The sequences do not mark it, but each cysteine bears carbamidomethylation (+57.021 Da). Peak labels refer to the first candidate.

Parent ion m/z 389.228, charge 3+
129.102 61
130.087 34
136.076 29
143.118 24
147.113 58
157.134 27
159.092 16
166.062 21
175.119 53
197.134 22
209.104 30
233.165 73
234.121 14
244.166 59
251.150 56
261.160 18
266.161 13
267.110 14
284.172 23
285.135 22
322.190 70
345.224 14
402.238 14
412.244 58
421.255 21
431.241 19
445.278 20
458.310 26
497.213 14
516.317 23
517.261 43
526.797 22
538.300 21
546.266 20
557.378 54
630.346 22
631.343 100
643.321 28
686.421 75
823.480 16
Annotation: 157.134 -> a2, 175.119 -> y1, 244.166 -> a3, 345.224 -> y3, 412.244 -> y7^2, 458.310 -> y4, 526.797 -> y10^2, 557.378 -> y5, 686.421 -> y6, 823.480 -> y7
Peptide call: IASAHEVIVAR
Match confidence: 0.99
Mods: none; Molecular formula: C51H88N16O15; Calculated monoisotopic mass: 1164.6615 Da; Bonds covered: 7 of 10; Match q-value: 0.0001; Neutral mass: 1164.662 Da; Order not fixed by the main ion series: A2-A4, V9-A10

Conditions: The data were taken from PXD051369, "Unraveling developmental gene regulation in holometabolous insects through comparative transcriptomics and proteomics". Taxonomy: Bombyx mori. Recorded for this sample: material: whole animal; time: egg, freshly laid (white); stage: egg. Proteins were proteolysed with trypsin. Measured on Orbitrap Exploris 480 (HCD).